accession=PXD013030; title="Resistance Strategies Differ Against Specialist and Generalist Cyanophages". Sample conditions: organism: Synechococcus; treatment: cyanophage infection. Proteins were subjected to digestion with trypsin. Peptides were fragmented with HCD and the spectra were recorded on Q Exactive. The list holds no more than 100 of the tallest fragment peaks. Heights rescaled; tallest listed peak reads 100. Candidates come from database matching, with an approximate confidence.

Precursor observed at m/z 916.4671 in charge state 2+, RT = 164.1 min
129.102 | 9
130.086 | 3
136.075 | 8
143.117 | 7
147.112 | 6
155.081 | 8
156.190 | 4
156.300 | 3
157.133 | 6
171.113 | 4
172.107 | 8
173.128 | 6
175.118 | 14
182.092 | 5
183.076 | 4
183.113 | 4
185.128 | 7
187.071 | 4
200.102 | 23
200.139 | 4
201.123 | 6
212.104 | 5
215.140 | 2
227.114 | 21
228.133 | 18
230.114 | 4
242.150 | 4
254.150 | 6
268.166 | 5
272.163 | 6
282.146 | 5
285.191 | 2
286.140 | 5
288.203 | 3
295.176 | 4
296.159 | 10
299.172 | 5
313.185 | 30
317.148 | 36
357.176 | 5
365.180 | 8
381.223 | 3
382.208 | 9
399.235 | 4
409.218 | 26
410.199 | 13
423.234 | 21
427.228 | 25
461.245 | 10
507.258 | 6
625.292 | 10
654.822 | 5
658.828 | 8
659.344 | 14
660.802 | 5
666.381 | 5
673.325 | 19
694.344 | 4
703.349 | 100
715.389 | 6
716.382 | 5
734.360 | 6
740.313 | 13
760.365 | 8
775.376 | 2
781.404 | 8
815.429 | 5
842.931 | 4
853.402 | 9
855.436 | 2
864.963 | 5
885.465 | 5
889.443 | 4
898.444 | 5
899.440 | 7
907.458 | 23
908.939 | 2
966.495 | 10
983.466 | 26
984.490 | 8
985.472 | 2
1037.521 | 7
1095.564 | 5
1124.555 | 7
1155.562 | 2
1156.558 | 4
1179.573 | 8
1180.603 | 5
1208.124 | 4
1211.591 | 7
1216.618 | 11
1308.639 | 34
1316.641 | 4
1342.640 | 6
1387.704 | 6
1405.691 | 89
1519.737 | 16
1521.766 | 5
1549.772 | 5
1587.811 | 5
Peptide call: QALNPPSSALIDSDPVHA
Certainty: high, 90%
Mods: none; Elemental formula: C79H126N22O28; Calculated mass: 1830.9112 Da; Mass error: +4.6 ppm; Matched intensity: 58%; Bonds covered: 12 of 17; Order taken from the database: Q1-A2, A9-L10, S13-D14, P15-V16, H17-A18
Fragment ions: internal AL-28 = 157.133; a2 = 172.107; b2-18 = 182.092; b2-17 = 183.076; internal AL = 185.128; b2 = 200.102; internal LN-28 = 200.139; internal NP = 212.104; y2 = 227.114; internal LN = 228.133; internal PPS = 282.146; a3 = 285.191; b3-18 = 295.176; b3-17 = 296.159; internal ALN = 299.172; b3 = 313.185; a4 = 399.235; b4-18 = 409.218; b4-17 = 410.199; y4 = 423.234; b4 = 427.228; b5-17 = 507.258; y6 = 625.292; y13^2+ = 654.822; y14-18^2+ = 694.344; y14^2+ = 703.349; y7 = 740.313; y15^2+ = 760.365; y8 = 853.402; parent-18^2+ = 907.458; y10 = 1037.521; y11 = 1124.555; y12 = 1211.591; y13 = 1308.639; y14 = 1405.691; y15 = 1519.737